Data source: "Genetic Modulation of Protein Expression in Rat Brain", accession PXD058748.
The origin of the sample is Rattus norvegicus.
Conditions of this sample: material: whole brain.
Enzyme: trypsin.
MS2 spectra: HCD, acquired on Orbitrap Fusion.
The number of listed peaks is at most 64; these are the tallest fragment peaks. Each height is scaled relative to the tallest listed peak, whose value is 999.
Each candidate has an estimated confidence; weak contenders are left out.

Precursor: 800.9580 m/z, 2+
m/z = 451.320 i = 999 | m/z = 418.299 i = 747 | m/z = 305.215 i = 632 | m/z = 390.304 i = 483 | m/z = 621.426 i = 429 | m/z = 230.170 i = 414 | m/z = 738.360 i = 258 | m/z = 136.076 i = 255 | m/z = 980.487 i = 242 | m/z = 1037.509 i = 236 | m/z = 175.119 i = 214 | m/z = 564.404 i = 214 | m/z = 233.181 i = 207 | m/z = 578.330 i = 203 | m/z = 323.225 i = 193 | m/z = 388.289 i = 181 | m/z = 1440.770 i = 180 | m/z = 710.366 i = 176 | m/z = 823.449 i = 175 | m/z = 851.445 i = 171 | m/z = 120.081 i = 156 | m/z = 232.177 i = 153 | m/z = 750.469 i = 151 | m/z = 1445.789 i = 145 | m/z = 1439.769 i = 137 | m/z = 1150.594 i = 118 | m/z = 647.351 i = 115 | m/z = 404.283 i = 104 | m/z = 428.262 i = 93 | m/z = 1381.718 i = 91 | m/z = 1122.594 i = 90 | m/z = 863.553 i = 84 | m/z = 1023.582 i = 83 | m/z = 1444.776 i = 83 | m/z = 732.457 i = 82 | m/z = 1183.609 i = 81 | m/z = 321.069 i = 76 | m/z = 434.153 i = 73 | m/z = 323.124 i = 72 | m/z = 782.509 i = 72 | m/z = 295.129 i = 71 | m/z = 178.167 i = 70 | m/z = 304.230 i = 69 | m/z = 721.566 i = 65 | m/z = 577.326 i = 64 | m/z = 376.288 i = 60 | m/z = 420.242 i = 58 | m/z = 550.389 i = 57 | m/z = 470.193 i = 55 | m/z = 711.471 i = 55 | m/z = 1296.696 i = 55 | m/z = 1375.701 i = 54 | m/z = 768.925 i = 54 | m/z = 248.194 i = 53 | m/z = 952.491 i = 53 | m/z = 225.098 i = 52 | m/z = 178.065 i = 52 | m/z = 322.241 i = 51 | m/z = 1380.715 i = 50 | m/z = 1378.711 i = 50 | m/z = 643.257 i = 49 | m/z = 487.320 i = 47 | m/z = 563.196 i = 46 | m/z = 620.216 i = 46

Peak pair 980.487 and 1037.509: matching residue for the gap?
The observed gap, 57.022, agrees with the residue mass of glycine (G), 57.021.

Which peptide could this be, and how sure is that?
* [+304.2071]-IC[+57.0215]C[+57.0215]LEGLK[+304.2071] (almost certain)

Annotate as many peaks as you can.
451.320 y1
564.404 y2
621.426 y3
750.469 y4
863.553 y5
1023.582 y6
1183.609 y7
418.299 b1
578.330 b2
738.360 b3
851.445 b4
980.487 b5
1037.509 b6
1150.594 b7
732.457 y4-H2O
390.304 a1
710.366 a3
823.449 a4
952.491 a5
1122.594 a7
321.069 internal C[+57.0215]C[+57.0215]
434.153 internal C[+57.0215]C[+57.0215]L
563.196 internal C[+57.0215]C[+57.0215]LE
305.215 intact tag

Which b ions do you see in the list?
b1, b2, b3, b4, b5, b6 and b7.

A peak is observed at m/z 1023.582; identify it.
Ion: y6. m/z: 1023.582. Corresponds to the last 6 residues (CLEGLK), charge 1+.

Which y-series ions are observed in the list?
y1, y2, y3, y4, y5, y6 and y7.

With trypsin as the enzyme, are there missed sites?
None.